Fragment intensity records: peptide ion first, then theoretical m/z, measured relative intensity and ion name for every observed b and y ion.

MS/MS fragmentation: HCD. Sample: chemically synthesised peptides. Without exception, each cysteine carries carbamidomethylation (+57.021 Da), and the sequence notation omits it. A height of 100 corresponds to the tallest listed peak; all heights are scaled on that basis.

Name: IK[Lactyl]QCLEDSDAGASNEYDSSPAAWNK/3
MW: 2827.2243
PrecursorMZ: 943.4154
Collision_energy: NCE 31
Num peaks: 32
147.11 28 y1
261.16 89 y2
314.21 89 b2
343.68 16 y6++
387.20 1 y7++
442.27 43 b3
447.24 80 y3
518.27 34 y4
523.74 4 b8++
589.31 7 y5
616.78 2 b10++
634.28 15 y11++
645.29 12 b11++
680.81 1 b12++
686.36 100 y6
715.38 1 b5
773.39 38 y7
844.42 1 b6
860.43 60 y8
975.45 71 y9
984.91 1 b17++
1046.48 2 b8
1138.52 51 y10
1161.51 5 b9
1193.99 1 y22++
1232.55 1 b10
1267.56 15 y11
1289.57 9 b11
1381.60 10 y12
1468.63 12 y13
1539.67 2 y14
1596.69 3 y15

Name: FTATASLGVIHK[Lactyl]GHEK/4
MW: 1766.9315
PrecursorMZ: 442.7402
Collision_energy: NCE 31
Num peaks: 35
147.11 19 y1
207.11 3 y3++
235.62 1 y4++
249.12 15 b2
276.16 11 y2
307.50 1 y7+++
320.16 4 b3
335.68 1 y5++
340.53 1 y8+++
359.53 3 y9+++
397.23 5 y10+++
404.21 45 y6++
413.21 8 y3
421.21 10 b4
460.75 29 y7++
470.24 15 y4
492.25 4 b5
498.27 13 b14+++
510.29 13 y8++
538.80 100 y9++
541.28 1 b15+++
579.28 5 b6
595.34 19 y10++
638.85 17 y11++
670.35 19 y5
674.37 13 y12++
692.36 2 b7
724.90 4 y13++
749.38 1 b8
760.41 1 y14++
807.41 20 y6
920.49 12 y7
961.54 1 b10
1019.56 1 y8
1076.58 2 y9

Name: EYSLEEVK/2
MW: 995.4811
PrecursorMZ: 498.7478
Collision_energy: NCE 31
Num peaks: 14
147.11 53 y1
246.18 58 y2
293.11 6 b2
309.18 6 y5++
352.69 8 y6++
375.22 21 y3
380.15 1 b3
434.23 2 y7++
504.27 98 y4
617.35 39 y5
622.27 1 b5
704.38 100 y6
850.38 1 b7
867.45 5 y7

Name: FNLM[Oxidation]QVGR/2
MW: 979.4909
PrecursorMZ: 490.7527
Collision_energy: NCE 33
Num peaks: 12
175.12 34 y1
232.14 47 y2
262.12 100 b2
303.66 8 y5++
331.21 28 y3
360.20 10 y6++
375.20 13 b3
459.27 73 y4
522.24 6 b4
606.30 67 y5
719.39 63 y6
833.43 21 y7

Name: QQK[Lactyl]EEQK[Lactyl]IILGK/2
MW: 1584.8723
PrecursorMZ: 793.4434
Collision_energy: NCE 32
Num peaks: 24
147.11 27 y1
204.13 100 y2
257.12 19 b2
317.22 76 y3
422.20 3 b6++
430.30 47 y4
457.24 6 b3
522.25 5 b7++
543.39 14 y5
586.28 2 b4
635.34 1 b9++
665.38 7 y10++
715.33 2 b5
729.41 17 y11++
743.50 9 y6
843.38 3 b6
871.56 14 y7
1000.60 20 y8
1043.50 4 b7
1129.65 29 y9
1156.58 5 b8
1269.67 1 b9
1329.76 19 y10
1439.77 1 b11

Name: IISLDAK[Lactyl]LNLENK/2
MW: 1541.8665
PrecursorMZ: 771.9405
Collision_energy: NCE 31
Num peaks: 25
147.11 23 y1
227.18 100 b2
261.16 33 y2
314.21 46 b3
390.20 19 y3
427.29 2 b4
465.77 2 y7++
503.28 22 y4
542.32 8 b5
558.80 1 y9++
613.36 13 b6
615.34 9 y10++
617.33 47 y5
715.40 1 y12++
730.41 38 y6
813.47 2 b7
930.53 33 y7
1001.56 32 y8
1040.60 1 b9
1116.59 71 y9
1153.68 6 b10
1229.67 20 y10
1282.73 1 b11
1316.71 84 y11
1429.79 1 y12

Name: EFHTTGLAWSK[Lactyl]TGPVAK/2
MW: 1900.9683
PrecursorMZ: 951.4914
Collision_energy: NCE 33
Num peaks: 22
147.11 29 y1
218.15 41 y2
414.18 100 b3
414.27 34 y4
471.29 60 y5
515.22 30 b4
572.34 52 y6
616.27 9 b5
673.29 15 b6
772.46 35 y7
786.38 26 b7
813.44 23 y15++
857.42 31 b8
859.49 51 y8
1045.57 49 y9
1116.60 73 y10
1130.53 10 b10
1229.69 12 y11
1286.71 59 y12
1330.64 10 b11
1387.76 55 y13
1488.81 50 y14

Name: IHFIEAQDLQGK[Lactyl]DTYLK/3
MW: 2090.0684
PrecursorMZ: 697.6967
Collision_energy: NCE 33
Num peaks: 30
147.11 26 y1
251.15 37 b2
260.20 18 y2
320.68 3 b5++
356.19 6 b6++
398.22 64 b3
420.22 7 b7++
420.23 7 y6++
423.26 11 y3
448.74 2 y7++
477.74 8 b8++
511.30 21 b4
512.77 2 y8++
524.31 21 y4
598.31 7 b10++
639.33 27 y5
640.35 54 b5
711.38 35 b6
784.39 2 b13++
839.44 16 b7
839.45 16 y6
896.47 100 y7
954.47 79 b8
989.50 3 y16++
1024.53 27 y8
1067.55 13 b9
1137.61 9 y9
1195.61 3 b10
1252.63 12 b11
1252.64 12 y10

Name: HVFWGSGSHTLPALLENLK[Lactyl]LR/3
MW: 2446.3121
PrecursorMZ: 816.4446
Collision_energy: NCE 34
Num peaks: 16
175.12 37 y1
237.13 36 b2
498.23 9 b9++
548.75 11 b10++
601.40 6 y4
715.45 9 y5
844.49 13 y6
858.39 6 b8
957.57 17 y7
1070.66 9 y8
1106.10 6 y19++
1141.69 9 y9
1209.58 7 b11
1238.75 100 y10
1351.83 12 y11
1452.88 8 y12

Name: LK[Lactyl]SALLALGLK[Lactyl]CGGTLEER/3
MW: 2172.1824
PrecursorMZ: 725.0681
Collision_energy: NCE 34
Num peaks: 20
175.12 35 y1
201.12 11 b3++
304.16 40 y2
314.21 34 b2
385.24 15 b7++
401.24 5 b3
433.20 16 y3
470.30 4 b9++
472.28 13 b4
546.29 18 y4
585.36 16 b5
647.34 14 y5
698.44 21 b6
704.36 23 y6
761.38 100 y7
769.48 36 b7
882.57 9 b8
939.59 20 b9
1052.67 6 b10
1291.63 11 y11

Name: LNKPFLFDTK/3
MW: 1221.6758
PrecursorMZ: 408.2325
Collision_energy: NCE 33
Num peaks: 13
147.11 33 y1
228.13 5 b2
248.16 100 y2
312.17 1 y5++
363.19 29 y3
434.23 5 y7++
498.28 2 y8++
510.26 43 y4
600.35 8 b5
623.34 19 y5
713.43 2 b6
770.41 15 y6
867.46 62 y7

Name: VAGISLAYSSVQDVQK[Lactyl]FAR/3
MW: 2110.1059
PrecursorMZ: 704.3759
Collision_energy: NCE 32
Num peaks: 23
171.11 46 b2
175.12 39 y1
228.13 61 b3
246.16 34 y2
341.22 12 b4
393.22 51 y3
428.25 5 b5
468.25 2 y7++
532.28 13 y8++
541.33 13 b6
593.34 47 y4
612.37 32 b7
721.40 97 y5
775.43 12 b8
820.47 46 y6
935.49 89 y7
942.50 7 y16++
1063.55 100 y8
1162.62 2 y9
1176.63 2 b12
1249.65 9 y10
1336.69 40 y11
1499.75 18 y12